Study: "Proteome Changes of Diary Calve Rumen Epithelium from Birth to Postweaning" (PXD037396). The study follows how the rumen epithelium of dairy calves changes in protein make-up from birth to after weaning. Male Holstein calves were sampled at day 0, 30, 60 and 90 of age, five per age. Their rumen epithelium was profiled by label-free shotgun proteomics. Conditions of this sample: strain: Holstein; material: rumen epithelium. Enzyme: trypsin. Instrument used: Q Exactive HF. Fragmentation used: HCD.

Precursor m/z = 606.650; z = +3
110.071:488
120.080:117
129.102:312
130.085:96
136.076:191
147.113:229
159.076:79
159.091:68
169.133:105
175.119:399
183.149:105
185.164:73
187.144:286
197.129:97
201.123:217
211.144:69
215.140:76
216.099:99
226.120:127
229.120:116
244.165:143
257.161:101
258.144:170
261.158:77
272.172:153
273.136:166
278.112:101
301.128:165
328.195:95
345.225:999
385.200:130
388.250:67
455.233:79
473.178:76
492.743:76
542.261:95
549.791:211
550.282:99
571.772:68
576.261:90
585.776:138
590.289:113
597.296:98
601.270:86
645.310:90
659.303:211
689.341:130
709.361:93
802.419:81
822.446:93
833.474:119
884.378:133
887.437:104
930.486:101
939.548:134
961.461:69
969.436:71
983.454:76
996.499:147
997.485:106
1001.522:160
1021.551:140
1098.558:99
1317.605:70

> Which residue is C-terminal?
K, that is, lysine.

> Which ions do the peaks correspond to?
* 147.113 = y1 +K
* 388.250 = y3 +IQ
* 833.474 = y8
* 1021.551 = y10 +GM
* 301.128 = b2 +HY
* 473.178 = b4 +GD
* 601.270 = b5 +K
* 585.776 = b12^2
* 1317.605 = b13 +F
* 659.303 = b13^2
* 129.102 = y1-18
* 130.085 = y1-17
* 257.161 = y2-18
* 258.144 = y2-17
* 273.136 = a2
* 110.071 = imm(H)
* 120.080 = imm(F)
* 136.076 = imm(Y)

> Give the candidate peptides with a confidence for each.
1. HYGDKPVGMGGAFIIQK (99%)